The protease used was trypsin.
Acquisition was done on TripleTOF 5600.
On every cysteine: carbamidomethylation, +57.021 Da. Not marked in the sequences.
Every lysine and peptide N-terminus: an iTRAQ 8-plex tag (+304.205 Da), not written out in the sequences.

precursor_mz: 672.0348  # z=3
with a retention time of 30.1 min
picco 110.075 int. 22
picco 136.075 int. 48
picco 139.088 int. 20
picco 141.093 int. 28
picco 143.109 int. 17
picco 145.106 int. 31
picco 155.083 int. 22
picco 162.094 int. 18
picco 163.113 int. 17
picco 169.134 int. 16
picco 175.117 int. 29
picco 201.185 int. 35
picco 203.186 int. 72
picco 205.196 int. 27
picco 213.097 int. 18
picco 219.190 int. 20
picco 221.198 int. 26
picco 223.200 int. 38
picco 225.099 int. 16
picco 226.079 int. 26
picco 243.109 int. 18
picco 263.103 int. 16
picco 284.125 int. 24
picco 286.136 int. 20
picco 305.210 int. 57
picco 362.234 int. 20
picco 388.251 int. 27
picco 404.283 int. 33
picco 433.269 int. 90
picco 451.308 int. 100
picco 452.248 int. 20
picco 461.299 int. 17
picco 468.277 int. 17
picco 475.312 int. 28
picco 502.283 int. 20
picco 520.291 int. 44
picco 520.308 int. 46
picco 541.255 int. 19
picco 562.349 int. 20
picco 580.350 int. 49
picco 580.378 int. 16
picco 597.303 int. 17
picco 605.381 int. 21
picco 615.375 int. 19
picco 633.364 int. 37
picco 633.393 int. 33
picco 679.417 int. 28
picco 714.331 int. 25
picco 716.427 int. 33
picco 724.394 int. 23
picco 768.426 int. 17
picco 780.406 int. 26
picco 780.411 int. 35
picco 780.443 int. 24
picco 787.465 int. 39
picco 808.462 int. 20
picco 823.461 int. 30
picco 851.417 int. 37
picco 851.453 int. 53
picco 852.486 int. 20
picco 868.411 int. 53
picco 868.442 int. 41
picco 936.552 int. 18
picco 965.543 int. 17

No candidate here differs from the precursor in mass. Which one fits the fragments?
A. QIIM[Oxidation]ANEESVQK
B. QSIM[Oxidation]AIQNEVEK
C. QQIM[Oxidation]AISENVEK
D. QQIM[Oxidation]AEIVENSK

Answer: B
Matched b and y ion counts: 1 for A, 8 for B, 3 for C and 1 for D.

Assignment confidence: very strong, 99%
Peak identities: 451.31 y1; 580.35 y2; 679.42 y3; 808.46 y4; 433.27 b1; 520.31 b2; 633.39 b3; 780.41 b4; 851.45 b5; 562.35 y2-H2O; 502.28 b2-H2O; 615.38 b3-H2O; 605.38 a3; 823.46 a5; 305.21 whole tag